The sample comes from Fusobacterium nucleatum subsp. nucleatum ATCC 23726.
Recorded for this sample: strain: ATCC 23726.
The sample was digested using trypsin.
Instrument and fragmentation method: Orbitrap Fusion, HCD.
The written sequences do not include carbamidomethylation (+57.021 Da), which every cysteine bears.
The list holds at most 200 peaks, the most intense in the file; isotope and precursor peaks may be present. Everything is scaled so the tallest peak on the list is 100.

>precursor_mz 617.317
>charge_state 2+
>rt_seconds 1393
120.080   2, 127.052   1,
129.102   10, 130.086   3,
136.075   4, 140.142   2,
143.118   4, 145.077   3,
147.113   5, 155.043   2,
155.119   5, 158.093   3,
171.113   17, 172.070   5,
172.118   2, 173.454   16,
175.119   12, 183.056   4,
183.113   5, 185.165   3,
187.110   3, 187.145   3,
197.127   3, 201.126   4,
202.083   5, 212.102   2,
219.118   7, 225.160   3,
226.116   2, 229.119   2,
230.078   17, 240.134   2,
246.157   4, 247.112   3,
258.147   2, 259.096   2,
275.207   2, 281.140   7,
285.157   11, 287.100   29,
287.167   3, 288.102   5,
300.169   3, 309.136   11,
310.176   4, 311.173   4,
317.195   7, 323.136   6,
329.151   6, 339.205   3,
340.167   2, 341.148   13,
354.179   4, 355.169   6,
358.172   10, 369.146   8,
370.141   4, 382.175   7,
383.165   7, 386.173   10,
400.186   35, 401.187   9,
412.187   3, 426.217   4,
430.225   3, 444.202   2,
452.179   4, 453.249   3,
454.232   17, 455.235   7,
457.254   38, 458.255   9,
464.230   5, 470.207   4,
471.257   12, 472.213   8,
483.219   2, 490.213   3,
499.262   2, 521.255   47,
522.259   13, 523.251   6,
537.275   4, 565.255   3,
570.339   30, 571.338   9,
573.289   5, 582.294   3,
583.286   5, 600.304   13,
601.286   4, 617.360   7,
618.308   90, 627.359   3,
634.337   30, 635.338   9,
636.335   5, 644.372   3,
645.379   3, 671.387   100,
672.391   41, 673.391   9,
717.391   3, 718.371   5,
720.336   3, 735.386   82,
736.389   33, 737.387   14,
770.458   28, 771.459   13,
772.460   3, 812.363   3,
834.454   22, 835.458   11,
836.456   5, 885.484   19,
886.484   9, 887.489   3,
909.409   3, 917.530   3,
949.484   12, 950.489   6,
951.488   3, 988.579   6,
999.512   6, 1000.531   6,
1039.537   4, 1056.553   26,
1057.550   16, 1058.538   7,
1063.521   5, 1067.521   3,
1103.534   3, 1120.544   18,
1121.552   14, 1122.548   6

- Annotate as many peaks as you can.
  175.119	y1+
246.157	y2+
317.195	y3+
464.230	y4+
521.255	y5+
634.337	y6+
735.386	y7+
834.454	y8+
949.484	y9+
1063.521	y10+
1120.544	y11+
171.113	b2+
285.157	b3+
400.186	b4+
600.304	b6+
158.093	y1-NH3+
300.169	y3-NH3+
457.254	y5-CH4SO+
570.339	y6-CH4SO+
671.387	y7-CH4SO+
770.458	y8-CH4SO+
885.484	y9-CH4SO+
1056.553	y11-CH4SO+
382.175	b4-H2O+
582.294	b6-H2O+
143.118	a2+
287.100	int. GND
172.118	b2+ iso1
288.102	int. GND iso1
401.187	b4+ iso1
458.255	y5-CH4SO+ iso1
522.259	y5+ iso1
571.338	y6-CH4SO+ iso1
635.338	y6+ iso1
672.391	y7-CH4SO+ iso1
673.391	y7-CH4SO+ iso2
736.389	y7+ iso1
737.387	y7+ iso2
771.459	y8-CH4SO+ iso1
772.460	y8-CH4SO+ iso2
835.458	y8+ iso1
836.456	y8+ iso2
886.484	y9-CH4SO+ iso1
887.489	y9-CH4SO+ iso2
950.489	y9+ iso1
951.488	y9+ iso2
1057.550	y11-CH4SO+ iso1
1121.552	y11+ iso1
1122.548	y11+ iso2

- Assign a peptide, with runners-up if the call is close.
  IGNDVTLGM(+15.99)AAR
Assignment confidence: 0.99